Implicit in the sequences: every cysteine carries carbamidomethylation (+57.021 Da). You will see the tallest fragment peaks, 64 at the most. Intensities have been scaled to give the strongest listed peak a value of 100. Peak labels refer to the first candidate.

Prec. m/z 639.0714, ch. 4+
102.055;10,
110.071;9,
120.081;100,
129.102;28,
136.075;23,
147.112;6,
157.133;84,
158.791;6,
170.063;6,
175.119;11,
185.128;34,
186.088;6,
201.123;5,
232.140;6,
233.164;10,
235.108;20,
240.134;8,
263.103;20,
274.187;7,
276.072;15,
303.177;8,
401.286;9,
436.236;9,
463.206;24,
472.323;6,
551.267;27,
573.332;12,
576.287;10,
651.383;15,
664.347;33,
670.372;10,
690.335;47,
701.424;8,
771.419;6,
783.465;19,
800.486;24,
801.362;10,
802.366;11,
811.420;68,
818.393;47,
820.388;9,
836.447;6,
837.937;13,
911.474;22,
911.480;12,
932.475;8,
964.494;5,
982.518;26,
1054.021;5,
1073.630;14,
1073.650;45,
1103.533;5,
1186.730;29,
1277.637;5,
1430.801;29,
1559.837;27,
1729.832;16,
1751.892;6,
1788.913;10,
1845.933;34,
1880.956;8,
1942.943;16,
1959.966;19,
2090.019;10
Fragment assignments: 175.119 (y1 +R), 401.286 (y3 +IL), 573.332 (y5 +GD), 701.424 (y6 +K), 1073.650 (y9 +PFK), 1186.730 (y10 +L), 651.383 (y11 2+ +D), 1430.801 (y12 +E), 1559.837 (y13 +E), 837.937 (y14 2+ +D), 1788.913 (y15 +N), 1845.933 (y16 +G), 1959.966 (y17 +N), 1054.021 (y18 2+ +F), 185.128 (b2 +AL), 771.419 (y13-H2O 2+), 1942.943 (y17-NH3), 2090.019 (y18-NH3), 576.287 (b5-H2O), 157.133 (a2), 235.108 (FD-CO internal), 263.103 (FD internal), 102.055 (Imm-E), 120.081 (Imm-F)
ID: ALFDFNGNDEEDLPFKKGDILR
Estimated probability: 99%
Other candidates: none
Mods: none
Elemental formula: C115H173N29O37
Calculated mass: 2552.2547 Da
Bonds covered: 15 of 21
Protein: Adapter molecule crk (CRK, P46108)
Taxon: Homo sapiens
Measured neutral mass: 2552.256 Da
Order taken from the database: A1-L2, F3-D4, P14-K16, G18-D19

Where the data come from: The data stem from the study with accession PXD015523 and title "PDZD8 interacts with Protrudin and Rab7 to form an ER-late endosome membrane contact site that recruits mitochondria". The biological material was derived from Homo sapiens. Sample conditions: strain: HCT116; material: cells; treatment: DSP crosslinking; extract: immunoprecipitation, on-bead tryptic digest. The digest was prepared with trypsin. The data come from Q Exactive Plus. Processing: isotope clusters collapsed and converted to charge 1; other peaks left as measured.